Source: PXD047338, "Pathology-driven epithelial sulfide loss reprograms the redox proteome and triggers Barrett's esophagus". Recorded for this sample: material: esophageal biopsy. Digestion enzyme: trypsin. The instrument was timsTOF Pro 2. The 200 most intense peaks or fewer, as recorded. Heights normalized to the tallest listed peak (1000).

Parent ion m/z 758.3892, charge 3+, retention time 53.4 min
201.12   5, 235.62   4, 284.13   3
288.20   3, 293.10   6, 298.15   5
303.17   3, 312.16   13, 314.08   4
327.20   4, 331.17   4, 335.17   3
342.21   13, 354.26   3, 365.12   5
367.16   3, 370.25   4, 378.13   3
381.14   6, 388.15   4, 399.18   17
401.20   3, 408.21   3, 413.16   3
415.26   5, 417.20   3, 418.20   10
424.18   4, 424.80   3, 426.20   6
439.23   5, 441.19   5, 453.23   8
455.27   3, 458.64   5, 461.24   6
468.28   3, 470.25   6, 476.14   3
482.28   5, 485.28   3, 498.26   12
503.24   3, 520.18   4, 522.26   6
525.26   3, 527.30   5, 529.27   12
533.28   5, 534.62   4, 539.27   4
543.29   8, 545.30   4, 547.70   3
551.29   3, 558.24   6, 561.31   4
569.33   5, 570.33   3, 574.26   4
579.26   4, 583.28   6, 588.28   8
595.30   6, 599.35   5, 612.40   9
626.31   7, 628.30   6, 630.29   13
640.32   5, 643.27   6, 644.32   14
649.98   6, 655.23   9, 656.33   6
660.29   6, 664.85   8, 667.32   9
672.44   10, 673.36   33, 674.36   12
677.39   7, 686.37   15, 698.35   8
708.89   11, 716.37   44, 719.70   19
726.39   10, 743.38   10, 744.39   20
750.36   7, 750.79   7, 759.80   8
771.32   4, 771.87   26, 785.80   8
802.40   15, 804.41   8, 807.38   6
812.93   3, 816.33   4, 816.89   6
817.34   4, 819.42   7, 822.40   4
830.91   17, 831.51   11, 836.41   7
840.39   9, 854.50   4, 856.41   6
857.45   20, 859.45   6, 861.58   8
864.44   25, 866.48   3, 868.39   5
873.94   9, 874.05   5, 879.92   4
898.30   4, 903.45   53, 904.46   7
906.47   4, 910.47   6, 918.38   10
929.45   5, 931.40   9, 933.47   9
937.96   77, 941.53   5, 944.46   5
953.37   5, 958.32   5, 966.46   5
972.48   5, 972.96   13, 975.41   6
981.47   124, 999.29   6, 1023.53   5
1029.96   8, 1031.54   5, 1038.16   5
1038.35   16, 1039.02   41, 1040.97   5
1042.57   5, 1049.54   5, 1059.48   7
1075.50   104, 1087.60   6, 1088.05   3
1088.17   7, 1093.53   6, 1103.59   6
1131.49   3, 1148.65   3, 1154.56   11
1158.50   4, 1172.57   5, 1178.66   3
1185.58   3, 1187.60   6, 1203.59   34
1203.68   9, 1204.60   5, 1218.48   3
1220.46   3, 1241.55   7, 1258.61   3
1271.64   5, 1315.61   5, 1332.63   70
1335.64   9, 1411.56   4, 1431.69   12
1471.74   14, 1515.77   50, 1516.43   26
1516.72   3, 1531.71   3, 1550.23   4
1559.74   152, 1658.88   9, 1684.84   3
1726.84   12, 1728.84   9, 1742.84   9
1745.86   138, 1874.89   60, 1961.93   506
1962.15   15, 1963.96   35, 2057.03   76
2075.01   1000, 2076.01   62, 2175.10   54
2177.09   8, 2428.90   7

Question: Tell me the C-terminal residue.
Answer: Residue: arginine (R).

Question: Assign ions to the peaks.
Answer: 2075.01 y18, 1961.93 y17, 1559.74 y13, 1745.86 y15, 981.47 y17^2, 1075.50 y9, 937.96 y16^2, 2057.03 y18-H2O, 1332.63 y11, 2076.01 y18 isotope, 1874.89 y16, 903.45 y7, 716.37 y12^2, 1203.59 y10, 673.36 y5, 771.87 y13-NH3^2, 864.44 y15-H2O^2, 802.40 y6, 1471.74 b14, 972.96 y17-NH3^2, 1431.69 y12, 1728.84 b16, 904.46 y7 isotope, 856.41 b16-NH3^2, 656.33 y5-NH3, 527.30 y4-H2O, 929.45 b17^2, 1204.60 y10 isotope, 1315.61 y11-NH3, 941.53 b9, 972.48 y17-H2O^2, 327.20 internal-VQV, 545.30 y4, 303.17 y2, 417.20 internal-LSES, 1185.58 y10-H2O

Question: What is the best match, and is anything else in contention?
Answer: VVLSESVQVEKGDTEQEIQR
P(correct): 99%

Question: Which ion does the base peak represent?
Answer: m/z 2075.01 is due to y18, that is, the last 18 residues (LSESVQVEKGDTEQEIQR), charge 1+.